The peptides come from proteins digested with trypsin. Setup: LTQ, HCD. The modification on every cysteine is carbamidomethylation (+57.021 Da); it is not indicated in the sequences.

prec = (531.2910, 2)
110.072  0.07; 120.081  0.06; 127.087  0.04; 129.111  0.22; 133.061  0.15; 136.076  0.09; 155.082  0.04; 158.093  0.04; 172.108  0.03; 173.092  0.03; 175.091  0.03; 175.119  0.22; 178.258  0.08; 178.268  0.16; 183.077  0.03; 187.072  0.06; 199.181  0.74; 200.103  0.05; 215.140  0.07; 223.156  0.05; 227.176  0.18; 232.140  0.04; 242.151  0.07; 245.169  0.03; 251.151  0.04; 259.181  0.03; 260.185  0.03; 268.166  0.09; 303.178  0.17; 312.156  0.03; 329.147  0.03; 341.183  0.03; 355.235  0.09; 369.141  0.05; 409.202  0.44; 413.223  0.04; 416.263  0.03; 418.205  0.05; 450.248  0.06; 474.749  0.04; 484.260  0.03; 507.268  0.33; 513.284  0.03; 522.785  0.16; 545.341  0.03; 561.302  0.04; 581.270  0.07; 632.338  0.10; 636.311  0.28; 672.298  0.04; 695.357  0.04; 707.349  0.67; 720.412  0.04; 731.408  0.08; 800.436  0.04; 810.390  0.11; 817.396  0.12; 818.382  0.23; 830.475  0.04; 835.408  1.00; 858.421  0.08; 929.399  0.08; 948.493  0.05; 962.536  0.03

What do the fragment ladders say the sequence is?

Precursor record: m/z 531.2910 | charge 2+ | neutral mass 1060.567 Da.

y ladder, read from the C-terminal end, beginning with water plus a proton (19.018):
y1 175.119: +156.101 = R
y ion 303.178: +128.059 = a mass that would fit Q, or A + G
y ion 450.248: +147.070 = F
y ion 507.268: +57.020 = G
y ion 636.311: +129.043 = E
y ion 707.349: +71.038 = A
y ion 835.408: +128.059 = Q
y ion 948.493: +113.085 = L/I
Step from the last y ion to MH+: 113.08 = L/I

b ladder as read from the N-terminus, with a proton (1.007) as the base:
b2 227.176: +226.169 = a mass that would fit L/I + L/I
b3 355.235: +128.059 = Q

From these steps alone: LLQAEGF[128.059]R. L stands for leucine or isoleucine, which have the same mass.

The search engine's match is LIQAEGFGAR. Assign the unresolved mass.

128.059 = GA (calculated 128.059)
The whole peptide comes to 1060.567 Da, against 1060.567 measured.

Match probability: 0.99
Explained peaks: y8 at 835.408, a2 at 199.181, y7 at 707.349, y8-H2O^2 at 409.202, y5 at 507.268, y6 at 636.311, y8-NH3 at 818.382, y1 at 175.119, b2 at 227.176, y3 at 303.178, y8-H2O at 817.396, b3 at 355.235, internal-IQ at 242.151, immonium F at 120.081, y4 at 450.248, internal-EG at 187.072, internal-QA at 200.103, y8^2 at 418.205, y9 at 948.493, y1-NH3 at 158.093, y9^2 at 474.749, internal-QAE at 329.147, internal-QA-CO at 172.108